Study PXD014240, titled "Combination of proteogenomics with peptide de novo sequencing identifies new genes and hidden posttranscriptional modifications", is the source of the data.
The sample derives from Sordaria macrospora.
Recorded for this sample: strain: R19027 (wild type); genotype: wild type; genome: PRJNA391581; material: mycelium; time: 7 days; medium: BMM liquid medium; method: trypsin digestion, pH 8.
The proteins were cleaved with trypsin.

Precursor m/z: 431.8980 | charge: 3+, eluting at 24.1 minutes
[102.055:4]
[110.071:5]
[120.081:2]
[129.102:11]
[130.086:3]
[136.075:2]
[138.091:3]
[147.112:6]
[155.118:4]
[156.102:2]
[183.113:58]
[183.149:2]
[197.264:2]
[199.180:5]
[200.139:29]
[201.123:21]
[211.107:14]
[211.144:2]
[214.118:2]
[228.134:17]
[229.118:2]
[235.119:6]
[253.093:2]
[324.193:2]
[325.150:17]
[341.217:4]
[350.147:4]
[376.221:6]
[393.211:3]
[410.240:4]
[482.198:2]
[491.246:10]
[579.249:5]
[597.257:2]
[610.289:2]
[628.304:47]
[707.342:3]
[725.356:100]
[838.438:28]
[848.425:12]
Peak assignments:
- 147.11: y1 +K
- 138.09: y2 2+ +Q
- 376.22: y3 +T
- 491.25: y4 +D
- 628.30: y5 +H
- 725.36: y6 +P
- 838.44: y7 +L
- 229.12: b2 +EV
- 129.10: y1-H2O
- 130.09: y1-NH3
- 610.29: y5-H2O
- 707.34: y6-H2O
- 211.11: b2-H2O
- 325.15: b3-H2O
- 102.06: a1
- 201.12: a2
- 183.15: int LP-CO
- 200.14: int NI-CO
- 211.14: int LP
- 214.12: int VN
- 228.13: int NI
- 235.12: int PH
- 253.09: int HD
- 341.22: int NIL
- 350.15: int PHD
- 482.20: int HDTQ
- 579.25: int PHDTQ
- 110.07: Imm-H
Leading candidate: EVNILPHDTQK
Confidence: near certain
Mods: none
Monoisotopic mass: 1292.6725 Da
Mass error: -0.2 ppm
Intensity explained: 79%
Species: Sordaria macrospora